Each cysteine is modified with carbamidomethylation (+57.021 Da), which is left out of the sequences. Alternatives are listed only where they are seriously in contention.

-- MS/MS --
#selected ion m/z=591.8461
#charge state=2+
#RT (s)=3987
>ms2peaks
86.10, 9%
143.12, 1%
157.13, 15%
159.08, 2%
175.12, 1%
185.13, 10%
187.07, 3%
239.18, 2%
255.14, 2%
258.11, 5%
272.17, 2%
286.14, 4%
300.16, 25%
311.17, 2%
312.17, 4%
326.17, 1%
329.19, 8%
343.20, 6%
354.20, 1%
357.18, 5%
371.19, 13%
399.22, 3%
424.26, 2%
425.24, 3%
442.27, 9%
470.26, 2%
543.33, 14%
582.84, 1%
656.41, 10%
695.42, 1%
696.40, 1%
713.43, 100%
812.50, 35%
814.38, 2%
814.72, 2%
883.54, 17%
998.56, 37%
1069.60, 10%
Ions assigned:
175.12: y1
272.17: y2
329.19: y3
543.33: y5
656.41: y6
713.43: y7
812.50: y8
883.54: y9
998.56: y10
1069.60: y11
185.13: b2
300.16: b3
371.19: b4
470.26: b5
255.14: y2-NH3
312.17: y3-NH3
695.42: y7-H2O
696.40: y7-NH3
157.13: a2
343.20: a4
582.84: parent-H2O++
159.08: int(AD-CO)
187.07: int(AD)
258.11: int(ADA)
286.14: int(DAV)
357.18: int(ADAV)
86.10: L/I immonium
Putative IDs:
1. LADAVGLTLGPR - 99%
PTMs: none
Precursor mass error: +0.7 ppm
Matched intensity: 92%
Backbone bonds with an ion: 10 of 11
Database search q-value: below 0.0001
Observed mass: 1181.678 Da

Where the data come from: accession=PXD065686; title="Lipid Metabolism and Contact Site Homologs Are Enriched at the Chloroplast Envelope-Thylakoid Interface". The sample material stems from Lathyrus oleraceus. Conditions of this sample: material: chloroplast membrane fraction; extract: sucrose gradient membrane fraction, in-gel tryptic digest. The protease here was trypsin. Instrument = Orbitrap Eclipse.